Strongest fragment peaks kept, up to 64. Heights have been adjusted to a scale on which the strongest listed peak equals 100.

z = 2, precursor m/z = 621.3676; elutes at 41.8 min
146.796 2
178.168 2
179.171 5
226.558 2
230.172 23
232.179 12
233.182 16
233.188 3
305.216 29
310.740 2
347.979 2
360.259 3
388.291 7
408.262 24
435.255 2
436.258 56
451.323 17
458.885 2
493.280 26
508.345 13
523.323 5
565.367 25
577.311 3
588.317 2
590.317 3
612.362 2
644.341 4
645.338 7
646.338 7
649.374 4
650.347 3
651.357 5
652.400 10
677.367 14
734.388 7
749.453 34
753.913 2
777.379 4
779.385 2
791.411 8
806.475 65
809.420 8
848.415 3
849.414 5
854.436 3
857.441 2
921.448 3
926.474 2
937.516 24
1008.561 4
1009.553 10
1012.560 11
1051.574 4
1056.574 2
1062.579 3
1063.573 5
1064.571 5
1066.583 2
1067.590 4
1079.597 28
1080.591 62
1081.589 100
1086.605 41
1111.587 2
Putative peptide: (tmtpro)-MGPSGGK(tmtpro)
Confidence: almost certain, 99%
Modified residues: a TMTpro tag on the N-terminus and a TMTpro tag on K7
Chemical formula: C41[13C]14H94N10[15N]4O15S
Calculated mass: 1240.7095 Da
Precursor error: +9.0 ppm
Intensity explained: 42%
Bond coverage: 6 of 6
From protein: Zinc finger SWIM domain-containing protein 8 (Zswim8, Q3UHH1)
Organism: Mus musculus
Residues the ladder does not order: none
Marked peaks: 305.216: whole tag | 408.262: a(1) | 436.258: b(1) | 451.323: y(1) | 493.280: b(2) | 508.345: y(2) | 565.367: y(3) | 612.362: precursor-H2O++ | 649.374: a(4) | 652.400: y(4) | 677.367: b(4) | 734.388: b(5) | 749.453: y(5) | 791.411: b(6) | 806.475: y(6)

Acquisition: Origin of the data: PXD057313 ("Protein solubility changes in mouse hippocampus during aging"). The sample was prepared from Mus musculus. Conditions of this sample: run type: fraction series; material: hippocampus; fraction: 6. Protease: trypsin. Spectra were recorded on Orbitrap Exploris 480 using HCD fragmentation.